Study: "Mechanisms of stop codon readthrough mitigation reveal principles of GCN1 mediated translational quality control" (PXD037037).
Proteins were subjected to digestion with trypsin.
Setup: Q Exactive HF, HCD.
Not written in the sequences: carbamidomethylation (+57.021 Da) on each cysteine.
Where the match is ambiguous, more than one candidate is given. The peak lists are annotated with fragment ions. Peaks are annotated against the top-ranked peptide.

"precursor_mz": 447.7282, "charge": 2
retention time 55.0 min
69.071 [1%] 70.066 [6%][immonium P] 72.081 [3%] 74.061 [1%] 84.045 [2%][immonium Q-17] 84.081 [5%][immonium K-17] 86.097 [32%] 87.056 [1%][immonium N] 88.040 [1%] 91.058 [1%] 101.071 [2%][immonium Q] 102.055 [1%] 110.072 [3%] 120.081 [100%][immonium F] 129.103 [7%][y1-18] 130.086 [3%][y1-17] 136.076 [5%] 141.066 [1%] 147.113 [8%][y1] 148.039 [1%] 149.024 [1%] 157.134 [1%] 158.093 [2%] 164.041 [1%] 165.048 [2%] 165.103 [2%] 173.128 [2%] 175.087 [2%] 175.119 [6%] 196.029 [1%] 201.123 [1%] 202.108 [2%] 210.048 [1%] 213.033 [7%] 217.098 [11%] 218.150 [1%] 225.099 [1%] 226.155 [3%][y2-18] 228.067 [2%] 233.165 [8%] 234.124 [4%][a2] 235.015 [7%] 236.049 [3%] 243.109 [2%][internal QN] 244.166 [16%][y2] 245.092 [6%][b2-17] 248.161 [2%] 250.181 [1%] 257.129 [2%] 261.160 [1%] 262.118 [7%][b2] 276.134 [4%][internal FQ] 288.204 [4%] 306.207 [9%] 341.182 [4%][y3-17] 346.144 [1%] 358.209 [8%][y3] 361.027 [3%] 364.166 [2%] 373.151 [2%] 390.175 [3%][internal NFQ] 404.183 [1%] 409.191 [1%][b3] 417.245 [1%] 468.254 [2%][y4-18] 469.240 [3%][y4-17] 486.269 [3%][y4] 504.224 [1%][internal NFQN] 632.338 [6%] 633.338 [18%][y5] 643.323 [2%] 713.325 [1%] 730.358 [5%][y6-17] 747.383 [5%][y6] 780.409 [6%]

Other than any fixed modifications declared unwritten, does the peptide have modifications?
No modification to report.

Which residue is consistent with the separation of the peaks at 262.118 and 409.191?
Between the peaks lies a gap of 147.073, matching phenylalanine (F), for which the residue mass is 147.068.

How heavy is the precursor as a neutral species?
It comes to 893.442 Da, via (m/z − 1.00728) × 2.

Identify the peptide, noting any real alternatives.
1. FNFQNPK (firm, 99%)

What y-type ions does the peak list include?
y1, y2, y3, y4, y5 and y6.